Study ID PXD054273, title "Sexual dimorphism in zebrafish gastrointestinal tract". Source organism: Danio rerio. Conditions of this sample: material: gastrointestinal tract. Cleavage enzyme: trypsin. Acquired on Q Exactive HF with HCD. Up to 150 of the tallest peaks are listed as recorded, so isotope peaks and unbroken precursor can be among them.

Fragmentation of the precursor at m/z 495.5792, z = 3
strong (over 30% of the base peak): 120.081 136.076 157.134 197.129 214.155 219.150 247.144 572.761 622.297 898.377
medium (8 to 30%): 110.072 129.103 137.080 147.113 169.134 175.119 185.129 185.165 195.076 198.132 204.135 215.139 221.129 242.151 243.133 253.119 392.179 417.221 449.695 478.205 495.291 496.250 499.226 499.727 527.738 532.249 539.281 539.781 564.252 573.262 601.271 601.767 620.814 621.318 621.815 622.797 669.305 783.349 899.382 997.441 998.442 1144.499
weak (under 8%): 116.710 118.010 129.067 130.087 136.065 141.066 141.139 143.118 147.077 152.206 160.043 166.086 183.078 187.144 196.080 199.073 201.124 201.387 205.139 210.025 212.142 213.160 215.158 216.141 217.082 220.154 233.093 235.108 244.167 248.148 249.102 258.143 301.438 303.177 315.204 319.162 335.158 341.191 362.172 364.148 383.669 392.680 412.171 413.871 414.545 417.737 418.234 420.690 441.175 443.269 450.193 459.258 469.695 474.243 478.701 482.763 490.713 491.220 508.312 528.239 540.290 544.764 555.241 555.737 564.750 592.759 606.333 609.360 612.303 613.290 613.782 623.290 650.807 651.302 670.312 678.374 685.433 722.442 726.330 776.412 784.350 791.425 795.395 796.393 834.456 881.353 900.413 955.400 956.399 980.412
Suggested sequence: no reliable match
Precursor neutral mass: 1483.716 Da